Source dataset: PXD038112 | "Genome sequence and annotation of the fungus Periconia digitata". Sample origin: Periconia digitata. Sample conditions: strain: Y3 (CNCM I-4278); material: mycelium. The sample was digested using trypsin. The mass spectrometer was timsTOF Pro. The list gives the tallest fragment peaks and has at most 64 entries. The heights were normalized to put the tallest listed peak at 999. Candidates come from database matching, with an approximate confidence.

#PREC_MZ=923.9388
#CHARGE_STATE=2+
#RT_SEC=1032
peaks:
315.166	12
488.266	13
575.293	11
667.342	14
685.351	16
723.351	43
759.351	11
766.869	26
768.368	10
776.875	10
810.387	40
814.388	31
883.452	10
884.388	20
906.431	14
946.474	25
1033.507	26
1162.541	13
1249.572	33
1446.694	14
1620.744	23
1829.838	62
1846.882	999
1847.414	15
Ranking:
* NLSSPVSESGSNLSQGQR (99%)
Modifications: none | Elemental formula: C73H123N25O31 | Error: -10.1 ppm | Share of listed intensity explained: 89% | Bonds covered: 9 of 17 | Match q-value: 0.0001 | From protein: ATP-dependent bile acid permease (PDIGIT_LOCUS6324, A0A9W4UBQ9) | Protein positions: 1574-1591 | Species: Periconia digitata
Annotated peaks:
| m/z | ion |
|---|---|
| 1846.882 | prec |
| 723.351 | y14++ |
| 810.387 | y16++ |
| 1249.572 | y12 |
| 814.388 | b8 |
| 1033.507 | y10 |
| 766.869 | y15++ |
| 946.474 | y9 |
| 884.388 | b9-NH3 |
| 685.351 | b7 |
| 667.342 | b7-H2O |
| 1162.541 | y11 |
| 488.266 | y4 |
| 315.166 | b3 |
| 575.293 | y5 |